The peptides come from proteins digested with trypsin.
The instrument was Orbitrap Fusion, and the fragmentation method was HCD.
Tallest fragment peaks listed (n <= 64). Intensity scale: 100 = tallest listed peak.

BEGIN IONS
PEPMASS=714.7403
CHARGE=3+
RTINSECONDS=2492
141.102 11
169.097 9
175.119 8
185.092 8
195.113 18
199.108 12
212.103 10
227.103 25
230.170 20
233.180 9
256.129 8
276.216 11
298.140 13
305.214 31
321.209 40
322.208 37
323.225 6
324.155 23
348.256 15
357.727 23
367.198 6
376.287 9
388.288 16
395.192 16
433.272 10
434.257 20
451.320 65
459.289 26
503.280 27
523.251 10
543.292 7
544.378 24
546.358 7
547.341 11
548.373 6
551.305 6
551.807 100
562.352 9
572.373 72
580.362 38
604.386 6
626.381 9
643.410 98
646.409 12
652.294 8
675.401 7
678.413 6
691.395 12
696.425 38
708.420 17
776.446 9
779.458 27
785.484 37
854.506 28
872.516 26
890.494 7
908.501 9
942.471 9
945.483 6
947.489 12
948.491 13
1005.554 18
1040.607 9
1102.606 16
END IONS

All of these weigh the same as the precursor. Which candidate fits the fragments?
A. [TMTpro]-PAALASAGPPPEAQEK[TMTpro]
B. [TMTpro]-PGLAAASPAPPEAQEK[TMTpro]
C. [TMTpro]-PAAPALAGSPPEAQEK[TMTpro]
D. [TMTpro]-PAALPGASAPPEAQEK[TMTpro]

Choice B, [TMTpro]-PGLAAASPAPPEAQEK[TMTpro].

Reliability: almost certain, 99%
Annotated peaks: 451.32: y1, 580.36: y2, 708.42: y3, 779.46: y4, 908.50: y5, 1005.55: y6, 503.28: y6²⁺, 1102.61: y7, 551.81: y7²⁺, 459.29: b2, 572.37: b3, 643.41: b4, 785.48: b6, 872.52: b7, 1040.61: b9, 562.35: y2-H2O, 691.40: y3-NH3, 890.49: y5-H2O, 543.29: y7-NH3²⁺, 854.51: b7-H2O, 544.38: a3, 141.10: int(PA-CO), 169.10: int(PA), 185.09: int(SP), 195.11: int(PP), 199.11: int(PE-CO), 227.10: int(PE), 256.13: int(ASP), 298.14: int(PEA), 324.16: int(PPE), 395.19: int(APPE), 523.25: int(PPEAQ), 652.29: int(PPEAQE), 305.21: intact tag